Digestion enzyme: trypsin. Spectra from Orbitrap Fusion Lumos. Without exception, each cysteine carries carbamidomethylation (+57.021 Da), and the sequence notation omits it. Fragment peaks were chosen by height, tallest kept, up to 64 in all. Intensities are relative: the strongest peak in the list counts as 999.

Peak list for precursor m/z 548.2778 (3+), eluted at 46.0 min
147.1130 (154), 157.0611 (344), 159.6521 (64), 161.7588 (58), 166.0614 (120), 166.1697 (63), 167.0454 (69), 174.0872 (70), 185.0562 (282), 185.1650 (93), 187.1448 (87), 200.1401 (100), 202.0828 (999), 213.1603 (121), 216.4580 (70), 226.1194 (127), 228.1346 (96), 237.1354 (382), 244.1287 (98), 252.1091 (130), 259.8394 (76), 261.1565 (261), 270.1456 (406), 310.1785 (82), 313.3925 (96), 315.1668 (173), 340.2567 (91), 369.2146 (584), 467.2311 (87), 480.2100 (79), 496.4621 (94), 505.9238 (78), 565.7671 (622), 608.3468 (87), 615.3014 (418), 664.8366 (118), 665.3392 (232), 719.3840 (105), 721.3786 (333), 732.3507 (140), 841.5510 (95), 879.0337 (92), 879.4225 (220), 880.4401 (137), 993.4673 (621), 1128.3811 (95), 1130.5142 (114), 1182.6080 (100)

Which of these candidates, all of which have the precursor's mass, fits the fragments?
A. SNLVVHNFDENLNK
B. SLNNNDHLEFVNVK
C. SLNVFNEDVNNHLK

A = SNLVVHNFDENLNK.

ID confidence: 99%
Ion assignments:
147.1130  y1
261.1565  y2
732.3507  y6
879.4225  y7
993.4673  y8
565.7671  y9^2
615.3014  y10^2
664.8366  y11^2
721.3786  y12^2
202.0828  b2
315.1668  b3
244.1287  y2-17
185.0562  b2-17
174.0872  a2
185.1650  internal LV-28
200.1401  internal NL-28
213.1603  internal LV
228.1346  internal NL
237.1354  internal VH
252.1091  internal HN